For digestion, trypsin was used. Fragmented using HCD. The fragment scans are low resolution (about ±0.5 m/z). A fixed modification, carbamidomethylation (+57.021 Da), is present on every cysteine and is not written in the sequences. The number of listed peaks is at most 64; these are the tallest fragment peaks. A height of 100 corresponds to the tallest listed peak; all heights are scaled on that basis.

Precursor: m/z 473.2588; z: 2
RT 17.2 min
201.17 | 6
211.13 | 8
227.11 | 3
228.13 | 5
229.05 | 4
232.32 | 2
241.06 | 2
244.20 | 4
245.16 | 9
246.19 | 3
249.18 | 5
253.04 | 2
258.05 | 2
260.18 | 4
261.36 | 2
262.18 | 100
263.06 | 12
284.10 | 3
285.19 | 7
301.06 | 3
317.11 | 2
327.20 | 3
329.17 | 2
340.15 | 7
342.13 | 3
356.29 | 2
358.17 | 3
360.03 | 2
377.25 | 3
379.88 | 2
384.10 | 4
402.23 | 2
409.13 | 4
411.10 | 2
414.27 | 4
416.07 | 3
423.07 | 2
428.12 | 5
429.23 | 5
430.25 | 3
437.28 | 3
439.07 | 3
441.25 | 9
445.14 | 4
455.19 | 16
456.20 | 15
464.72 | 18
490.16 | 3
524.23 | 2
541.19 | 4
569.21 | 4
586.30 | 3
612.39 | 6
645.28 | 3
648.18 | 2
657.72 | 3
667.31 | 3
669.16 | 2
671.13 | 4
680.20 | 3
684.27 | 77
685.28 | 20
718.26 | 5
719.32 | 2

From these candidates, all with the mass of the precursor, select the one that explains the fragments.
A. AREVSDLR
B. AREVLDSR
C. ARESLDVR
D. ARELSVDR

Result: B, AREVLDSR. b and y ions matched in the spectrum: 9 for A, 13 for B, 4 for C and 5 for D.

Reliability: strong, 95%
What each peak is: 211.13 [b2-NH3] | 228.13 [b2] | 262.18 [y2] | 329.17 [a3] | 340.15 [b3-NH3] | 456.20 [b4] | 490.16 [y4] | 569.21 [b5] | 667.31 [b6-NH3] | 684.27 [b6] | 685.28 [b6 13C] | 718.26 [y6] | 719.32 [y6 13C]